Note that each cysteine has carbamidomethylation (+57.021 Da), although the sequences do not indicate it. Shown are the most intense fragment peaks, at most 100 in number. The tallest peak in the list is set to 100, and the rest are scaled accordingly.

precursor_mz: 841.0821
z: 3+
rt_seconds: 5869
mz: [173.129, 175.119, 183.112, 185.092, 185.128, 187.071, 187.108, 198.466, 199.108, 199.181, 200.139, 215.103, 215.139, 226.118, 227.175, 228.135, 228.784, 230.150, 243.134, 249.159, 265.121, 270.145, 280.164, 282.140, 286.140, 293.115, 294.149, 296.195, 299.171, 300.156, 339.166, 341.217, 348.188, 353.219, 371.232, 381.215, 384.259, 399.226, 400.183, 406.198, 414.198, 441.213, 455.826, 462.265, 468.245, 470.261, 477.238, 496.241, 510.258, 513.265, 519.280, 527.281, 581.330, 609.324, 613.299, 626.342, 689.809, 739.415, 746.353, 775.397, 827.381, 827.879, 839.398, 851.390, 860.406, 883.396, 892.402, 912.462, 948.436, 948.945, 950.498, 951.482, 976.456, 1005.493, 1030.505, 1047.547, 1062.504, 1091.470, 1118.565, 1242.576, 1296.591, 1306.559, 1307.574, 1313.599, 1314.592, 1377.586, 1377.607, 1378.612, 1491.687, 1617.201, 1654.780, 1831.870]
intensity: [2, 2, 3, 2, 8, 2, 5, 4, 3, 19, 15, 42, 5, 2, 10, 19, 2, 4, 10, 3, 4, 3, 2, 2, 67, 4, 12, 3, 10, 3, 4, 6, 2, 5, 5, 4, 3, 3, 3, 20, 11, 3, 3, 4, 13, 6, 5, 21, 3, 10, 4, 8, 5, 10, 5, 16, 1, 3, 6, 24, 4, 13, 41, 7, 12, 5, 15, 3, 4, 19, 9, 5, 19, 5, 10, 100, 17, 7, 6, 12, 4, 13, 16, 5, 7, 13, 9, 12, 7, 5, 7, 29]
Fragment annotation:
mz,ion
294.149,y2
441.213,y3
613.299,y5
839.398,y7
976.456,y8
1091.470,y9
1306.559,y11
1377.607,y12
827.381,y14^2
948.436,y16^2
1118.565,y19^2
215.103,b2
286.140,b3
399.226,b4
513.265,b5
626.342,b6
230.150,y2-CH4SO
775.397,y7-CH4SO
1242.576,y11-CH4SO
883.396,y15-NH3^2
381.215,b4-H2O
496.241,b5-NH3
609.324,b6-NH3
187.108,a2
299.171,internal ALN
300.156,internal DAL
341.217,internal LNI
348.188,internal YLA
406.198,internal IEY
414.198,internal DALN
470.261,internal NIIE
519.280,internal IIEY
1307.574,y11 iso1
1378.612,y12 iso1
What it could be:
1. VDALNIIEYLASQDHPEATFM[Oxidation]K (prob. 0.99)
Chemical formula: C112H173N27O37S; Bonds covered: 14 of 21; Protein's organism: Sordaria macrospora; Neutral mass: 2520.224 Da

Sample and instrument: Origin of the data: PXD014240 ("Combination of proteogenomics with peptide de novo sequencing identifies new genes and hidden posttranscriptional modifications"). Species sampled: Sordaria macrospora. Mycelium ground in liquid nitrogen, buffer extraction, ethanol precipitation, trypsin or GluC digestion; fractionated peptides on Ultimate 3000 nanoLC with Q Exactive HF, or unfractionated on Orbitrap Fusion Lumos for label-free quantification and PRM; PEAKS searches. Conditions of this sample: strain: R19027 (wild type); genotype: wild type; genome: PRJNA391581; material: mycelium; time: 7 days; medium: BMM liquid medium; method: trypsin digestion, pH 8. Proteolytic enzyme: trypsin.